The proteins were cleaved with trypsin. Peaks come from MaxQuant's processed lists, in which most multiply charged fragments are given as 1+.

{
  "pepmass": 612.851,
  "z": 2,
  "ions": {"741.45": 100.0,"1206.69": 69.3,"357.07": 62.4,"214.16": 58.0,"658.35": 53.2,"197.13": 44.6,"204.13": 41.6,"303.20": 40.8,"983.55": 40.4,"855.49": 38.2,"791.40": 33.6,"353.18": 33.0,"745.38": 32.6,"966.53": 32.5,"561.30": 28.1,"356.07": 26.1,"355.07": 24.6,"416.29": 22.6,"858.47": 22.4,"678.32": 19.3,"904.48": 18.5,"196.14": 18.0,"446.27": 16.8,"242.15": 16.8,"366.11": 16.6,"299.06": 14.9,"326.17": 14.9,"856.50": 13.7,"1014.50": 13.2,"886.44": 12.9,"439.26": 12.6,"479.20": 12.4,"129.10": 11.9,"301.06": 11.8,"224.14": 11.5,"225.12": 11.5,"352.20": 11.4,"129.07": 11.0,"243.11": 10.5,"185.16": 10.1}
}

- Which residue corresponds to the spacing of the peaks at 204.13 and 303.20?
  Taking the difference yields 99.07, in agreement with valine (V), residue mass 99.07.

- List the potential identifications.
  QIQNPDIIVGK (very strong)

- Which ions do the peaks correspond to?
  y1-H2O 129.10
y2 204.13
a2 214.16
b2-H2O 224.14
b2-NH3 225.12
b2 242.15
QN internal 243.11
y3 303.20
PDI internal 326.17
b3-H2O 352.20
b3-NH3 353.18
y4 416.29
b6-H2O 678.32
y7 741.45
b7-H2O 791.40
y8 855.49
b8-H2O 904.48
y9-NH3 966.53
y9 983.55

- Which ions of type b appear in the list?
  b2.